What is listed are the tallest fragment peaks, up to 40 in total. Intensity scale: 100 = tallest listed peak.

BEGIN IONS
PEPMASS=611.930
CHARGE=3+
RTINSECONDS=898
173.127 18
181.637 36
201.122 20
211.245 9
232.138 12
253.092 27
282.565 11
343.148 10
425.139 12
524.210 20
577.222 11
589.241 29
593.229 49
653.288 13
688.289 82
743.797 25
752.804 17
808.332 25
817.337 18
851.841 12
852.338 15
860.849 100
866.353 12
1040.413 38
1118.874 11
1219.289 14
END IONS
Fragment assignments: 173.127 = a2; 201.122 = b2; 232.138 = y2; 589.241 = y9^2; 653.288 = y5; 688.289 = y11^2; 743.797 = y12-H2O^2; 752.804 = y12^2; 808.332 = y13-H2O^2; 817.337 = y13^2; 851.841 = y14-H2O^2; 852.338 = y14-NH3^2; 860.849 = y14^2; 1040.413 = y8
Plausible peptides:
#1 ISEEPTHEEEYEEGR - almost certain, 99%
Modifications: none | Chemical formula: C76H112N20O33 | Calculated monoisotopic mass: 1832.7701 Da | Explained intensity: 66% | Backbone bonds with an ion: 8 of 14 | Protein: Killer toxin-resistance protein 5 (KRE5, P22023) | Species: Saccharomyces cerevisiae | Precursor neutral mass: 1832.768 Da

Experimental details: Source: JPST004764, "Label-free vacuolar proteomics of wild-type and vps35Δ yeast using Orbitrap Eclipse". This one is from Saccharomyces cerevisiae. Experimental condition: strain: BY4741; material: isolated vacuoles; genotype: vps35 deletion; time: stationary phase. Proteins were digested with trypsin. Fragmentation by HCD; spectra measured on Orbitrap Eclipse.